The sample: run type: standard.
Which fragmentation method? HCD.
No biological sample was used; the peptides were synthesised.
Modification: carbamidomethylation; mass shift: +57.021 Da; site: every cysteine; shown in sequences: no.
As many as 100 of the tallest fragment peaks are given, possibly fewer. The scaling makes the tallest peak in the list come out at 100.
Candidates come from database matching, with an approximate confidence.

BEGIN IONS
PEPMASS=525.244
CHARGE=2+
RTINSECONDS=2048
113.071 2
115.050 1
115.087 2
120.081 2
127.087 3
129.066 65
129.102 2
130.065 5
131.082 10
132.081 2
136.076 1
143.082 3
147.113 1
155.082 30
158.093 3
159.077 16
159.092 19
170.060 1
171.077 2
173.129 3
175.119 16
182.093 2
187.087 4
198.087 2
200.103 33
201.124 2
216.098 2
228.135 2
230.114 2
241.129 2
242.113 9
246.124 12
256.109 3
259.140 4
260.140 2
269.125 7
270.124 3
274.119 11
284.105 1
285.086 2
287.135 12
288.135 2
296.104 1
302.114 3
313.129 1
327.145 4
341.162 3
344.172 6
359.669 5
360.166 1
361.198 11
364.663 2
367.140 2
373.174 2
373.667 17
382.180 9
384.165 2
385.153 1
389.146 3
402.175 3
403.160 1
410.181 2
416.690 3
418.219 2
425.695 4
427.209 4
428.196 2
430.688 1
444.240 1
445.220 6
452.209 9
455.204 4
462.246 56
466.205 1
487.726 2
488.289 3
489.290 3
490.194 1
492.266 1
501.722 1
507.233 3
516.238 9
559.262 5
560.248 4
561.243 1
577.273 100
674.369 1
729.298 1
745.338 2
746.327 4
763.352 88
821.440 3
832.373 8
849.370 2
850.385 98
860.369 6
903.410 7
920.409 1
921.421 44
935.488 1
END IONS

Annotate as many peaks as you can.
- 175.119: y1 +R
- 361.198: y2 +W
- 462.246: y3 +T
- 577.273: y4 +D
- 763.352: y5 +W
- 382.180: y5^2+
- 850.385: y6 +S
- 425.695: y6^2+
- 921.421: y7 +A
- 129.066: b2 +GA
- 200.103: b3 +A
- 287.135: b4 +S
- 158.093: y1-NH3
- 344.172: y2-NH3
- 444.240: y3-H2O
- 445.220: y3-NH3
- 559.262: y4-H2O
- 560.248: y4-NH3
- 745.338: y5-H2O
- 746.327: y5-NH3
- 373.174: y5-H2O^2+
- 373.667: y5-NH3^2+
- 832.373: y6-H2O
- 416.690: y6-H2O^2+
- 903.410: y7-H2O
- 452.209: y7-H2O^2+
- 487.726: y8-H2O^2+
- 182.093: b3-H2O
- 269.125: b4-H2O
- 455.204: b5-H2O
- 259.140: a4
- 516.238: precursor-H2O^2+
- 115.087: AA-CO internal
- 131.082: AS-CO internal
- 143.082: AA internal
- 159.077: AS internal
- 230.114: AAS internal
- 246.124: SW-CO internal
- 256.109: SW-H2O internal
- 260.140: TW-CO internal
- 270.124: TW-H2O internal
- 274.119: SW internal
- 288.135: TW internal
- 302.114: WD internal
- 385.153: WDT-H2O internal
- 389.146: SWD internal
- 403.160: WDT internal
- 490.194: SWDT internal
- 159.092: immonium W

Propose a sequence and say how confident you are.
GAASWDTWR (99%)

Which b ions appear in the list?
b2, b3 and b4.

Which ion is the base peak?
Peak m/z 577.273 -> y4: the last 4 residues (DTWR), charge 1+.

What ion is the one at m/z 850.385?
At m/z 850.385 the ion is y6, which denotes the last 6 residues (SWDTWR), charge 1+.

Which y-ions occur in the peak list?
y1, y2, y3, y4, y5, y6 and y7.